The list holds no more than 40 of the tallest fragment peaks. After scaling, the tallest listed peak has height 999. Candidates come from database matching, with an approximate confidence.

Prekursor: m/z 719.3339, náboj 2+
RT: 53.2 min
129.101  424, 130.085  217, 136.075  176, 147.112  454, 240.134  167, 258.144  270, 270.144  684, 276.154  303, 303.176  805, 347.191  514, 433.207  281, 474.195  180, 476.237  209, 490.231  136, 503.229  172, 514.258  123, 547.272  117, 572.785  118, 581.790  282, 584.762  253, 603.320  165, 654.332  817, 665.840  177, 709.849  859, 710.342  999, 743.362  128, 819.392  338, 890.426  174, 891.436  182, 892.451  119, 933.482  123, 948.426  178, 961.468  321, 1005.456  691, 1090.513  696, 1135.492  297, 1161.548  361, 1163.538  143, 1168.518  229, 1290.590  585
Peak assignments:
303.176  y2 +QR
603.320  y5 +GKD
819.392  y7 +SE
948.426  y8 +E
1005.456  y9 +G
503.229  y9^2+
1168.518  y10 +Y
584.762  y10^2+
270.144  b2 +[+27.9949]-QL
433.207  b3 +Y
490.231  b4 +G
1135.492  b10
136.075  Imm-Y
Possible peptides:
1. [+27.9949]-QLYGESEGKDQR (90%)
Monoisotopic mass: 1436.6532 Da; Error: +0.0 ppm; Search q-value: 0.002; Measured neutral mass: 1436.653 Da; Order not fixed by the main ion series: Q1-L2, S6-E7, G8-D10, Q11-R12

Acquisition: Proteins were cut into peptides with trypsin. Which instrument? Orbitrap Fusion.